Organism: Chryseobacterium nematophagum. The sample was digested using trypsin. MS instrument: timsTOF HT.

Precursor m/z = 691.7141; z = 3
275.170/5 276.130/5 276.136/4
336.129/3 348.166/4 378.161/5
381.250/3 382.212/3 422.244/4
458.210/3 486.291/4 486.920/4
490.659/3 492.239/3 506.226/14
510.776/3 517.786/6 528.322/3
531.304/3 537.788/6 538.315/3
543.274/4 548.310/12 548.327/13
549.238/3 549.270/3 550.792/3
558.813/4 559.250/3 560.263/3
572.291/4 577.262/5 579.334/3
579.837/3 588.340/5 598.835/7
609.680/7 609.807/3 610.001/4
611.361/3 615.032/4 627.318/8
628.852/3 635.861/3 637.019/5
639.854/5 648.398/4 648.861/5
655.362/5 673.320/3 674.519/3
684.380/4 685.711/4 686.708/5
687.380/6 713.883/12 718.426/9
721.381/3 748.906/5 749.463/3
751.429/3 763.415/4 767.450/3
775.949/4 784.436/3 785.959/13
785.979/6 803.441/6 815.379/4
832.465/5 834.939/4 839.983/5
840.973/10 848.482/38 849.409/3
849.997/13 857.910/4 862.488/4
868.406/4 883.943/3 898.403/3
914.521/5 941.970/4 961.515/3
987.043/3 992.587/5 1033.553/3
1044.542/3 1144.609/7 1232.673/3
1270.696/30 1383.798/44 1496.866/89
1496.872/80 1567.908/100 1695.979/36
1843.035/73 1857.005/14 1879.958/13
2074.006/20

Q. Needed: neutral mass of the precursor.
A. First m/z − 1.00728, then × 3: 2072.120 Da.

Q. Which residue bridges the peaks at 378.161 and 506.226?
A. Gap of 128.065 observed, consistent with residue mass 128.059 for glutamine (Q).

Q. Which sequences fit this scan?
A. TEFQALLNRAPNAVPIYR - very high, 99%

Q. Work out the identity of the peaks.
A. 548.327 (y4), 718.426 (y6 +AV), 832.465 (y7 +N), 1270.696 (y11), 635.861 (y11++), 1383.798 (y12 +L), 1496.872 (y13 +L), 1567.908 (y14 +A), 1695.979 (y15 +Q), 848.482 (y15++), 1843.035 (y16 +F), 378.161 (b3 +TEF), 506.226 (b4 +Q), 577.262 (b5 +A), 803.441 (b7 +LL), 1144.609 (b10 +NRA), 713.883 (b13++ +PNA), 763.415 (b14++ +V), 775.949 (y14-NH3++), 839.983 (y15-NH3++), 559.250 (b5-H2O), 673.320 (b6-NH3), 549.270 (a5), 685.711 (p-H2O+++), 276.136 (internal FQ), 381.250 (internal AVPI), 382.212 (internal PNAV)

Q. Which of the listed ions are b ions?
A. b3, b4, b5, b7, b10, b13 and b14.